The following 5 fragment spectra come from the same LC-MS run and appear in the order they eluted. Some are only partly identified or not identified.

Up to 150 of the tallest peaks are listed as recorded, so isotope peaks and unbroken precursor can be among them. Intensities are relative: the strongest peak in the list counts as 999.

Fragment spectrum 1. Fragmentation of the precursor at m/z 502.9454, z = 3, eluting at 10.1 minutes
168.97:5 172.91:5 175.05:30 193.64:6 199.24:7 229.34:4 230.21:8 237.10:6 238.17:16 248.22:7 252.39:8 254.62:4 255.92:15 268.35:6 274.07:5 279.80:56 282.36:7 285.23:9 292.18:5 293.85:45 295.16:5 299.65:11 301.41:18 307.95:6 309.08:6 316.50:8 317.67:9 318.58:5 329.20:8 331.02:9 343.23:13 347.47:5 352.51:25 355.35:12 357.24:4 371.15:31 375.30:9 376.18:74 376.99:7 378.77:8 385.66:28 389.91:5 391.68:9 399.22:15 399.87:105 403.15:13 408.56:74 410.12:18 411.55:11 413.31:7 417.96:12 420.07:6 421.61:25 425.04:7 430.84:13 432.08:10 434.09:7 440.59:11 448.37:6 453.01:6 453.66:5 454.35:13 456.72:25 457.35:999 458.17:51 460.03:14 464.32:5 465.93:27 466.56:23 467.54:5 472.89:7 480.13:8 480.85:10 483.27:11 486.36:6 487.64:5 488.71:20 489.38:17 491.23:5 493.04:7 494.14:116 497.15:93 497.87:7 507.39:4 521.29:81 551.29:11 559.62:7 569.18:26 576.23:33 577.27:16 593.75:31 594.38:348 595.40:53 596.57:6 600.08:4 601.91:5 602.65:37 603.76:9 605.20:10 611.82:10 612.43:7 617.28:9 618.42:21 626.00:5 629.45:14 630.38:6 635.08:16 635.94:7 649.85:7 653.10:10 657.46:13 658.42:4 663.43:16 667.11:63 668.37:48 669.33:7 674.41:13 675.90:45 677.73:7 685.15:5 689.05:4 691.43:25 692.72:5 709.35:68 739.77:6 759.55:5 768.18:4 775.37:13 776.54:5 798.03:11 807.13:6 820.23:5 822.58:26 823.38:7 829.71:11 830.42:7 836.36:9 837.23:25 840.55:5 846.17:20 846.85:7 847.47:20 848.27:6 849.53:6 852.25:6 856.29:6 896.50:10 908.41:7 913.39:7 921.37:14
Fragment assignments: 175.05 [y1 +R]; 594.38 [y4 +QYQ]; 709.35 [y5 +N(deam)]; 822.58 [y6 +L]; 293.85 [b3(2+) +(tmt)-RAE]; 399.87 [b5(2+) +VL]; 521.29 [b7(2+) +N(deam)Q]; 667.11 [b9(2+) +YQ]; 576.23 [y4-H2O]; 668.37 [b4-NH3]; 457.35 [b2 or b6(2+)]; 497.15 [p-H2O(3+)]; 577.27 [y4-H2O isotope]; 595.40 [y4 isotope]; 669.33 [b4-NH3 isotope]; 823.38 [y6 isotope]
Interpretation: (tmt)-RAEVLN(deam)QYQR - confident
Formula: C62[13C]4H108N19[15N]O20 | Bond coverage: 6 of 9

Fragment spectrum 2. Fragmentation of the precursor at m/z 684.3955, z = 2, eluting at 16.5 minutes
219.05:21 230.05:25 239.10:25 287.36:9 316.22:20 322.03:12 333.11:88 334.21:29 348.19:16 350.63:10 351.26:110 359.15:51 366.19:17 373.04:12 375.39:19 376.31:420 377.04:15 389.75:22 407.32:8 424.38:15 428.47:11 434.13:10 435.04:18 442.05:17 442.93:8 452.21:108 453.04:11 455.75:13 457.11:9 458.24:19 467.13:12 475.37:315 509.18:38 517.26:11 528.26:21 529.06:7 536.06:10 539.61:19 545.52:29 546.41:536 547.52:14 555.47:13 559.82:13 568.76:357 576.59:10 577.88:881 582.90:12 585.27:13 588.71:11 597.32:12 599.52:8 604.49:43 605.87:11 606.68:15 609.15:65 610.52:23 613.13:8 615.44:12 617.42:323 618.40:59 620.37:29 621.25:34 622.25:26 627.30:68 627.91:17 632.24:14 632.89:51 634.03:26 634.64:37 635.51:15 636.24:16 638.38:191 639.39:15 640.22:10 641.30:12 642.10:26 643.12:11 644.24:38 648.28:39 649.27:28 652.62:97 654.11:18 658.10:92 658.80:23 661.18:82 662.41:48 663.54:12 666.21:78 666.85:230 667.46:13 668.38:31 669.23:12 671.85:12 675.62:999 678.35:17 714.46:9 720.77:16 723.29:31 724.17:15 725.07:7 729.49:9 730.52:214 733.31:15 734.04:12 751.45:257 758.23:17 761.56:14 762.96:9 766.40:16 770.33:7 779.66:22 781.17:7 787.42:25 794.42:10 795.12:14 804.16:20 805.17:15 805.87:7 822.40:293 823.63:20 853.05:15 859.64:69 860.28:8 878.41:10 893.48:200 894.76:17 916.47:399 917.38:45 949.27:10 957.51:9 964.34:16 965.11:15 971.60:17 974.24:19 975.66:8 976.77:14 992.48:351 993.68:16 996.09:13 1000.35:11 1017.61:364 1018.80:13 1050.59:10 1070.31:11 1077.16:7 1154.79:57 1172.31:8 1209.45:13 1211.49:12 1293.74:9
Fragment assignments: 376.31 [y1 +K(tmt)]; 475.37 [y2 +V]; 546.41 [y3 +A]; 617.42 [y4 +A]; 730.52 [y5 +L]; 859.64 [y6 +E]; 916.47 [y7 +G]; 1017.61 [y8 +T]; 1154.79 [y9 +H]; 577.88 [y9(2+)]; 627.30 [y10(2+) +V]; 351.26 [b3 +NVH]; 452.21 [b4 +T]; 509.18 [b5 +G]; 638.38 [b6 +E]; 751.45 [b7 +L]; 822.40 [b8 +A]; 893.48 [b9 +A]; 992.48 [b10 +V]; 333.11 [b3-H2O]; 620.37 [b6-H2O]; 621.25 [b6-NH3]; 675.62 [p-H2O(2+)]; 453.04 [b4 isotope]; 547.52 [y3 isotope]; 618.40 [y4 isotope]; 639.39 [b6 isotope]; 917.38 [y7 isotope]; 993.68 [b10 isotope]; 1018.80 [y8 isotope]
Interpretation: NVHTGELAAVK(tmt) - confident
Formula: C57[13C]4H103N16[15N]O18 | Bond coverage: 10 of 10

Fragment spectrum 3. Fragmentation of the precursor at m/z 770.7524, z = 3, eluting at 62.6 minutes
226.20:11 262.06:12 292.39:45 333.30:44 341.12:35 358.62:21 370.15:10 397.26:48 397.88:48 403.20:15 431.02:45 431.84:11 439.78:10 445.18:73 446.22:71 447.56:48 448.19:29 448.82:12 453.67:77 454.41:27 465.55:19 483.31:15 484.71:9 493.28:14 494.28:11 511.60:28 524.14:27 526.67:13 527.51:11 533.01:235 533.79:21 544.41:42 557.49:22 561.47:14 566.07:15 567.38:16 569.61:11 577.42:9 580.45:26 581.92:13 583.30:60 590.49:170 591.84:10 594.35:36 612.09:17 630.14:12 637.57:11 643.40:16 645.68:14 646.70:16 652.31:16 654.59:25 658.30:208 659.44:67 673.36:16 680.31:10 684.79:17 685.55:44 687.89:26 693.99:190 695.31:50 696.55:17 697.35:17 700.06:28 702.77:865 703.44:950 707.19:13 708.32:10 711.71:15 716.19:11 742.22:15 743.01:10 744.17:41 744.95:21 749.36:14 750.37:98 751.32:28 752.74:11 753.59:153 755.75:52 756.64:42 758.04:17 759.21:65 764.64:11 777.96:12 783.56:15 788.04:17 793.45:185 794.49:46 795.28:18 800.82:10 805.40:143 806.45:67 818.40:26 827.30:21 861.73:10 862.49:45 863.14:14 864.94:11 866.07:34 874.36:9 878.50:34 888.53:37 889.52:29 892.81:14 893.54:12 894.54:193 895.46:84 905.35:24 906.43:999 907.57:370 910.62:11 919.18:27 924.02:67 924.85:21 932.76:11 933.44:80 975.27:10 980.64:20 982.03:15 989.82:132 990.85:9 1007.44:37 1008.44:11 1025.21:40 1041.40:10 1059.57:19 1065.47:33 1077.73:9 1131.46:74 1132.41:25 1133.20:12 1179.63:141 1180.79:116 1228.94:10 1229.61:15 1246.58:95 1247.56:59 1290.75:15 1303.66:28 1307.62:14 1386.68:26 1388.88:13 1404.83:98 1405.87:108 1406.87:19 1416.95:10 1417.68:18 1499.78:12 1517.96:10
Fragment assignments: 583.30 [y5]; 793.45 [y7 +PL]; 397.26 [y7(2+)]; 894.54 [y8 +T]; 533.01 [y10(2+) +GI]; 1179.63 [y11 +N(deam)]; 590.49 [y11(2+)]; 1404.83 [y13 +PQ]; 702.77 [y13(2+)]; 753.59 [y14(2+) +T]; 445.18 [b3 +(tmt)-GAS]; 544.41 [b4 +V]; 658.30 [b5 +N]; 805.40 [b6 +F]; 906.43 [b7 +T]; 1131.46 [b9 +PQ]; 1246.58 [b10 +N(deam)]; 1303.66 [b11 +G]; 989.82 [b17(2+)]; 1025.21 [b18(2+) +A]; 1386.68 [y13-H2O]; 693.99 [y13-H2O(2+)]; 888.53 [b7-H2O]; 750.37 [b13-H2O(2+)]; 878.50 [a7]; 933.44 [y17(2+) or b16(2+)]; 659.44 [b5 isotope]; 794.49 [y7 isotope]; 806.45 [b6 isotope]; 895.46 [y8 isotope]; 907.57 [b7 isotope]; 1132.41 [b9 isotope]; 1180.79 [y11 isotope]; 1247.56 [b10 isotope]; 1405.87 [y13 isotope]
Interpretation: (tmt)-GASVNFTPQN(deam)GITPLHIASR - confident
Formula: C99[13C]4H165N28[15N]O31 | Bond coverage: 13 of 19

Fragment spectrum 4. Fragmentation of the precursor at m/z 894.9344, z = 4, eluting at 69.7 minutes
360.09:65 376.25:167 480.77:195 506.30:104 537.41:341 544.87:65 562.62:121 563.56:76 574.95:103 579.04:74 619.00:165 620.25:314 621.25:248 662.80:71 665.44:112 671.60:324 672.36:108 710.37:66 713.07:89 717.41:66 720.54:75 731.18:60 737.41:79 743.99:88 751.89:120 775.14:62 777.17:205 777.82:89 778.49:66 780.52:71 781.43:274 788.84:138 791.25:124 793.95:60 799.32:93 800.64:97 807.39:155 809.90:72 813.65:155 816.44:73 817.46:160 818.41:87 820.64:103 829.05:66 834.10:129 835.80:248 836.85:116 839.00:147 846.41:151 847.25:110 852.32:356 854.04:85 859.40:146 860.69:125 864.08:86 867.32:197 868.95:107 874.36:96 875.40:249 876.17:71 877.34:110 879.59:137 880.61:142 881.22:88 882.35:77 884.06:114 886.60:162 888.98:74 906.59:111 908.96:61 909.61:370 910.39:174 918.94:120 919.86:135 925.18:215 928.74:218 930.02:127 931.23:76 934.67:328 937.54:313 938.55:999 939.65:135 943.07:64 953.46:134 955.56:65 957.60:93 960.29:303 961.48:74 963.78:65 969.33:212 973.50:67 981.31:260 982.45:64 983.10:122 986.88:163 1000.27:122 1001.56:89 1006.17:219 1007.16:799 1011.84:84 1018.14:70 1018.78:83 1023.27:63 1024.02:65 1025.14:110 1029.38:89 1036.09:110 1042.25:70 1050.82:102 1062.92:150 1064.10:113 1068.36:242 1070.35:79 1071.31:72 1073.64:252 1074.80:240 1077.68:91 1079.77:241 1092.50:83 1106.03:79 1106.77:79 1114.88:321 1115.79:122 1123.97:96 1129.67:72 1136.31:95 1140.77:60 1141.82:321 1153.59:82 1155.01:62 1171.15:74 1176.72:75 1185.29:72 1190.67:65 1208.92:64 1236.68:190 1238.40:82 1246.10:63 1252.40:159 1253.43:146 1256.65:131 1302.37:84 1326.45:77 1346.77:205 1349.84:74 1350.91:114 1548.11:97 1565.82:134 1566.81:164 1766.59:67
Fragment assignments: no ion series assigned
Interpretation: not identified

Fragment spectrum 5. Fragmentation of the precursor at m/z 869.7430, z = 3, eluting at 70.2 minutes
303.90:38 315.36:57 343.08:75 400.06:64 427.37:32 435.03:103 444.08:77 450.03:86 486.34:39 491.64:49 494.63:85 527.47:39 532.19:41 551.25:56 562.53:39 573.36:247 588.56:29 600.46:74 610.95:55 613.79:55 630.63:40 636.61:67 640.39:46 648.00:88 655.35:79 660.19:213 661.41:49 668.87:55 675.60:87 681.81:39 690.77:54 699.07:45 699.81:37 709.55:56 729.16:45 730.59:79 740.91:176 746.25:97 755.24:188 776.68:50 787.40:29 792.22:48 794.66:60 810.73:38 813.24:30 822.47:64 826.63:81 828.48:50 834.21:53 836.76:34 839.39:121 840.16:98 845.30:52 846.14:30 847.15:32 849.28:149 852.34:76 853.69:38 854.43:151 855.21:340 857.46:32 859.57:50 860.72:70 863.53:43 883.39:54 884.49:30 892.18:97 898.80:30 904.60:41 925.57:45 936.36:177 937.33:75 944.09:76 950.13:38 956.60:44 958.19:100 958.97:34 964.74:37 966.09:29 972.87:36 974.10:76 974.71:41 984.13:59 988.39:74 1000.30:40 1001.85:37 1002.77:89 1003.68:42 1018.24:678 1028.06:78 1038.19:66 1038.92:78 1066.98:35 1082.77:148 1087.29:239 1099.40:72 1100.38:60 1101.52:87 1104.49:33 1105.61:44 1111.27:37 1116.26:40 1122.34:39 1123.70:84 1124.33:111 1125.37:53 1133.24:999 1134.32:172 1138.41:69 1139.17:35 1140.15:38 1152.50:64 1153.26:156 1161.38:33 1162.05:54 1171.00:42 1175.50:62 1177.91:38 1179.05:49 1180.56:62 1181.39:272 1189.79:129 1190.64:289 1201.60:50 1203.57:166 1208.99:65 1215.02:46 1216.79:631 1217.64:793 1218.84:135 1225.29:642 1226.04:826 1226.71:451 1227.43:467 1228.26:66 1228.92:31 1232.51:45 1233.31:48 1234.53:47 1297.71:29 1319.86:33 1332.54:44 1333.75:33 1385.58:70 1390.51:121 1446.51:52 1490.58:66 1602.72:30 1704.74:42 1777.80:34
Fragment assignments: no ion series assigned
Interpretation: unidentified

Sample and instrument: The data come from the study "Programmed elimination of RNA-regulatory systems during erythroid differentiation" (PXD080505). Species listed for the study: Homo sapiens and Mus musculus. Proteins were proteolysed with trypsin. Fragmentation mode: CID. Low-resolution MS/MS; allow 0.5 m/z on fragment masses.